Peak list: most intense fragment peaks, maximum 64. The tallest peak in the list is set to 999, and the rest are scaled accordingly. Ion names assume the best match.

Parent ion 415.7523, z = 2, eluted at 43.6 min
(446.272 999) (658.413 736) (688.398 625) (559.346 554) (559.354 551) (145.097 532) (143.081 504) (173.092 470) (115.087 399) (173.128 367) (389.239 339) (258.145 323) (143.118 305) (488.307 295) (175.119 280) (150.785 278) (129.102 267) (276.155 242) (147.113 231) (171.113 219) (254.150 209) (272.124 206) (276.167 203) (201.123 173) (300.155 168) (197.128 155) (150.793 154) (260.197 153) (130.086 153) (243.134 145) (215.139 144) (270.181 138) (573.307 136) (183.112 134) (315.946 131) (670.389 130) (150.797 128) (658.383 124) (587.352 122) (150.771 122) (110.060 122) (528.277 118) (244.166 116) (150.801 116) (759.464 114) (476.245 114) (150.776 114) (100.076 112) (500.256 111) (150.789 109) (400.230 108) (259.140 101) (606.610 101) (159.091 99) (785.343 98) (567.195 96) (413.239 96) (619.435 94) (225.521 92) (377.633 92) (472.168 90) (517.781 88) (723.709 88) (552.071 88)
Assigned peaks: y1-H2O at 129.102, y1-NH3 at 130.086, a2 at 145.097, y1 at 147.113, b2 at 173.092, a3 at 244.166, b3-H2O at 254.150, y2-H2O at 258.145, int. VAV at 270.181, y2 at 276.155, y3 at 389.239, int. AVLE at 413.239, y4 at 488.307, y5 at 559.346, y6 at 658.413, y7 at 759.464
Top candidate: ATVAVLEK - firm, 99%
Calculated monoisotopic mass: 829.4909 Da
Precursor error: -1.0 ppm
Explained intensity: 34%
Cleavages seen: 7 of 7
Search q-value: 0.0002
Protein's organism: Chlamydomonas reinhardtii

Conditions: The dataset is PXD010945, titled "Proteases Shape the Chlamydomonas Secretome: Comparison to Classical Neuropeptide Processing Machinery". The sample was prepared from Chlamydomonas reinhardtii. Conditions of this sample: material: soluble secretome of mating gametes; extract: SDS-PAGE gel slice, tryptic digest. Digestion enzyme: trypsin. Spectrometer: Orbitrap Fusion.